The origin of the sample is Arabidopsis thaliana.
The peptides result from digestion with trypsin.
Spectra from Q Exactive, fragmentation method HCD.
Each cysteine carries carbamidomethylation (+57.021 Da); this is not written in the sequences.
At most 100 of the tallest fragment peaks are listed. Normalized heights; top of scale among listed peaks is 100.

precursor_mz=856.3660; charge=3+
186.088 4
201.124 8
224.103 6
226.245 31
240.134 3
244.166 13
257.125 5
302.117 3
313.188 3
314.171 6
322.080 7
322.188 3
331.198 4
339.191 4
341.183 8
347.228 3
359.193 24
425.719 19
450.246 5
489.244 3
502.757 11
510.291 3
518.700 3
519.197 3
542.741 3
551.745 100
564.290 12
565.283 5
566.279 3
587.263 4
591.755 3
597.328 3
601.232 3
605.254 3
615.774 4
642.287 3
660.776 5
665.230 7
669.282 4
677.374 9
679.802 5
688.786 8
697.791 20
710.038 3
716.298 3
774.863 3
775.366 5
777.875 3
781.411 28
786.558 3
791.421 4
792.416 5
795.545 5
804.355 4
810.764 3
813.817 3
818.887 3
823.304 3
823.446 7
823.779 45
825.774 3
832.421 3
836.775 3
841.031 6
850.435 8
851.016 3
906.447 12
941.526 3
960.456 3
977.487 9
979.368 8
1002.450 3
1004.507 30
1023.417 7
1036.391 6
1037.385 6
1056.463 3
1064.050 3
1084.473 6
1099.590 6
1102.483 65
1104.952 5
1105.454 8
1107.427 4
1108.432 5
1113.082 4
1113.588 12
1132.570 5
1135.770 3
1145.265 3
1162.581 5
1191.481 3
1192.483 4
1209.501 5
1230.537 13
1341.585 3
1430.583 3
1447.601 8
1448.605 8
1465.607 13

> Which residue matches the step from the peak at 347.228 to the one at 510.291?
Observed difference: 163.063. Matching residue: tyrosine (Y). Residue mass: 163.063.

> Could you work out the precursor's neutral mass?
That works out to 2566.076 Da: (m/z − 1.00728) × 3.

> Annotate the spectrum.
[(347.23, "y_3 +TVK"), (510.29, "y_4 +Y"), (597.33, "y_5 +S"), (781.41, "y_7 +PS"), (1102.48, "y_10 +PGS(ph)"), (551.75, "y_10^2+"), (587.26, "y_11^2+ +A"), (1230.54, "y_12 +G"), (615.77, "y_12^2+"), (679.80, "y_13^2+ +Q"), (1104.95, "y_20^2+"), (201.12, "b_2 +LS"), (359.19, "b_4 +GT"), (1023.42, "b_10"), (1209.50, "b_11 +W"), (1465.61, "b_14 +QGA"), (850.44, "y_8-H3PO4"), (425.72, "y_8-H3PO4^2+"), (1004.51, "y_10-H3PO4"), (1084.47, "y_10-H2O"), (502.76, "y_10-H3PO4^2+"), (542.74, "y_10-H2O^2+"), (1132.57, "y_12-H3PO4"), (1341.59, "y_13-NH3"), (240.13, "b_3-H2O"), (341.18, "b_4-H2O"), (642.29, "b_7-H2O"), (1191.48, "b_11-H2O"), (1447.60, "b_14-H2O"), (331.20, "a_4"), (186.09, "QG internal"), (257.13, "QGA internal"), (302.12, "PGM(ox) internal"), (322.08, "PGS(ph) internal"), (665.23, "PGM(ox)TM(ox)D internal"), (1105.45, "y_20^2+ isotope"), (1192.48, "b_11-H2O isotope"), (1448.61, "b_14-H2O isotope")]

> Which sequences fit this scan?
LSGTPGM(ox)TM(ox)DWQGAPGS(ph)PSSYTVK [almost certain]